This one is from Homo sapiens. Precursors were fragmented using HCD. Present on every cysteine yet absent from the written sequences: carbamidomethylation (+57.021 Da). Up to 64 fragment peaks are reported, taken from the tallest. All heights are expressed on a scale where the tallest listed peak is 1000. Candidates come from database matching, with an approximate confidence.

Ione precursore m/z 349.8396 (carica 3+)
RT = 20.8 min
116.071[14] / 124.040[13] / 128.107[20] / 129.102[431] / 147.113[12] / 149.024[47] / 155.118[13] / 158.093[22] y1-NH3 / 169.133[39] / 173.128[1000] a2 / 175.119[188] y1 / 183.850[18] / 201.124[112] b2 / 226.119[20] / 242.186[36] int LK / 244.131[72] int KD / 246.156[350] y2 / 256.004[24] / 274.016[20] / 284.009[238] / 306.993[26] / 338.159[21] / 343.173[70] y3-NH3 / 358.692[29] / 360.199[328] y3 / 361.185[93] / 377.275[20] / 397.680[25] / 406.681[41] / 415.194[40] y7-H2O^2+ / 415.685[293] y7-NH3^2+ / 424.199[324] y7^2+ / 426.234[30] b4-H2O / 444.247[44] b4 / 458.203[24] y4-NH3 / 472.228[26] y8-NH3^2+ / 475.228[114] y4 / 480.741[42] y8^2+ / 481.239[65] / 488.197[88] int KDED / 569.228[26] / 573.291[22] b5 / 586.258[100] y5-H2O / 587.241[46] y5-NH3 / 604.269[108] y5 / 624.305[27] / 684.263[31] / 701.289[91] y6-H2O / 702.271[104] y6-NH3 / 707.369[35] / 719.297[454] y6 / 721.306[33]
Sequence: SLKDEDNAR (99%)
Mods: none; Molecular formula: C41H70N14O18; Theoretical neutral mass: 1046.4993 Da; Backbone bonds with an ion: 8 of 8; Source protein: Forkhead box protein R2 (FOXR2, Q6PJQ5); Location: 256-264; Organism: Homo sapiens; Observed mass: 1046.497 Da